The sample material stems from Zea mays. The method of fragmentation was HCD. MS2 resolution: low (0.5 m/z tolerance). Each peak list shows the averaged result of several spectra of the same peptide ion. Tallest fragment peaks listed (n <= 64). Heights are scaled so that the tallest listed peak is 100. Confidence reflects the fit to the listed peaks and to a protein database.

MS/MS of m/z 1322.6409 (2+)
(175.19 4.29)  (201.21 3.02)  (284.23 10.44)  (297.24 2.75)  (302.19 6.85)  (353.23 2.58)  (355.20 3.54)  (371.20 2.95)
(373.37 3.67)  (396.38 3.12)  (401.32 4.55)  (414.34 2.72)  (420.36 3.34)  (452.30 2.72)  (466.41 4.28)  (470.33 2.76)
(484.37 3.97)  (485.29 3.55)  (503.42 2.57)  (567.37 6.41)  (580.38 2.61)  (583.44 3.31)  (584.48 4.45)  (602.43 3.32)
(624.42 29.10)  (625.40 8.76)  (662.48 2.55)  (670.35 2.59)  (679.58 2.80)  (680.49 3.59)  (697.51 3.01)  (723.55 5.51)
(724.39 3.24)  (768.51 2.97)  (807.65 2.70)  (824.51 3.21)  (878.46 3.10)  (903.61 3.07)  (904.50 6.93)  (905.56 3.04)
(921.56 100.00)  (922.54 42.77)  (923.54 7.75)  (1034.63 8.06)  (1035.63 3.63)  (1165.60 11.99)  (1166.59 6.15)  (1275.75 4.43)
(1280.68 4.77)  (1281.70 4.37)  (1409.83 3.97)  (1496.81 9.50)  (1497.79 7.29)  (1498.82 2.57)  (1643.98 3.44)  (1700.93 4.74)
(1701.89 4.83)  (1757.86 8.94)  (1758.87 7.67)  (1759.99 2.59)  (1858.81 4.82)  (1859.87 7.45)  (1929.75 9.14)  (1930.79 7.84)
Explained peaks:
921.56 → y8
922.54 → y8 isotope
624.42 → y5
1165.60 → y10
284.23 → b3-H2O
1496.81 → y13
1757.86 → y16
625.40 → y5 isotope
1034.63 → y9
1758.87 → y16 isotope
1497.79 → y13 isotope
904.50 → y8-NH3
302.19 → b3
567.37 → y4
1166.59 → y10 isotope
723.55 → y6
1701.89 → y15 isotope
1858.81 → y17
1280.68 → y11
1700.93 → y15
401.32 → b4
584.48 → b6-H2O
1281.70 → y11 isotope
175.19 → y1
1409.83 → y12
373.37 → a4
1035.63 → y9 isotope
1643.98 → y14
420.36 → y3
602.43 → b6
724.39 → y6 isotope
824.51 → y7
903.61 → y8-H2O
905.56 → y8-NH3 isotope
697.51 → b7-H2O
768.51 → b8-H2O
First choice: TSLVNSIATGGFSEDMIPTVGFNMR (confidence 0.99)
Modified residues: none
Chemical formula: C114H182N30O38S2
Calculated monoisotopic mass: 2643.2673 Da
Intensity explained: 77%
Order not shown by the fragments: T1-L3, N5-S6, I7-A8, N23-M24